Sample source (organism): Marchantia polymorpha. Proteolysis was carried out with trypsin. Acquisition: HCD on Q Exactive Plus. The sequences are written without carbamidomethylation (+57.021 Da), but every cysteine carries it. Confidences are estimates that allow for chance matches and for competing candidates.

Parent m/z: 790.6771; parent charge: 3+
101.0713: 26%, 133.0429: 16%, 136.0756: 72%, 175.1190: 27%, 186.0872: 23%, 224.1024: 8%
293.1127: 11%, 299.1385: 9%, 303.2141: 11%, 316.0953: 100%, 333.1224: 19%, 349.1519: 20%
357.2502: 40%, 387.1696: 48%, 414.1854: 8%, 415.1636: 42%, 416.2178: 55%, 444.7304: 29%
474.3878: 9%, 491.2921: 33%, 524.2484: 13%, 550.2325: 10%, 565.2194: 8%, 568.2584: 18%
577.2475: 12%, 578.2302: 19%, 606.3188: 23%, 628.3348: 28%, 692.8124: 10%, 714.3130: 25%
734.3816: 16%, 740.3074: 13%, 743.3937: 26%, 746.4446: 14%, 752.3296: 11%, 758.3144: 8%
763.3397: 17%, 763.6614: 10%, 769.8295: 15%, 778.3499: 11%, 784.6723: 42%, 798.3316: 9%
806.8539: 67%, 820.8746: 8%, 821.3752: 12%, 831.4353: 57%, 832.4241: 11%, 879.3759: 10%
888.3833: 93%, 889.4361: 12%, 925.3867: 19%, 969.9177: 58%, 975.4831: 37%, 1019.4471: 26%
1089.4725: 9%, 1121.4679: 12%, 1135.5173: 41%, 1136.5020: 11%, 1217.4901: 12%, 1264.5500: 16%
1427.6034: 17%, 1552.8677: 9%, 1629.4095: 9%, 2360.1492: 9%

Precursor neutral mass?
Computed: 2369.009 Da. Method: (m/z − 1.00728) × 3.

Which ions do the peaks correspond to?
m/z 175.1190: y1 +R
m/z 303.2141: y2 +K
m/z 491.2921: y4 +TS
m/z 606.3188: y5 +D
m/z 734.3816: y7 +GA
m/z 831.4353: y8 +P
m/z 416.2178: y8 2+
m/z 444.7304: y9 2+ +G
m/z 975.4831: y10 +S
m/z 1135.5173: y11 +C
m/z 568.2584: y11 2+
m/z 1264.5500: y12 +E
m/z 1427.6034: y13 +Y
m/z 714.3130: y13 2+
m/z 778.3499: y14 2+ +Q
m/z 806.8539: y15 2+ +G
m/z 888.3833: y16 2+ +Y
m/z 969.9177: y17 2+ +Y
m/z 1019.4471: y18 2+ +V
m/z 1121.4679: y20 2+ +GM(ox)
m/z 186.0872: b2 +QG
m/z 333.1224: b3 +M(ox)
m/z 758.3144: b6 +VYY
m/z 769.8295: y14-NH3 2+
m/z 798.3316: y15-NH3 2+
m/z 879.3759: y16-H2O 2+
m/z 1089.4725: y20-CH4SO 2+
m/z 316.0953: b3-NH3
m/z 414.1854: b4-H2O
m/z 415.1636: b4-NH3
m/z 577.2475: b5-H2O
m/z 578.2302: b5-NH3
m/z 740.3074: b6-H2O
m/z 925.3867: b8-H2O
m/z 1217.4901: b10-H2O
m/z 101.0713: a1
m/z 784.6723: precursor-H2O 3+
m/z 293.1127: int(YE)
m/z 349.1519: int(YGQ)
m/z 133.0429: C(cam) immonium
m/z 136.0756: Y immonium

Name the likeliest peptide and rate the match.
QGM(ox)VYYGQYECSGPGADTSKR
Certainty: very strong, 99%

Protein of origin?
Pectinesterase (AXG93_1154s1860, A0A176WRJ2), residues 358 to 378.

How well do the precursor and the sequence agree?
Using the theoretical m/z of 790.6757, one obtains an error of +1.8 ppm.

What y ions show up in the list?
y1, y2, y4, y5, y7, y8, y9, y10, y11, y12, y13, y14, y15, y16, y17, y18 and y20.

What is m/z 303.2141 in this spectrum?
That peak, m/z 303.2141, is y2: the last 2 residues (KR), charge 1+.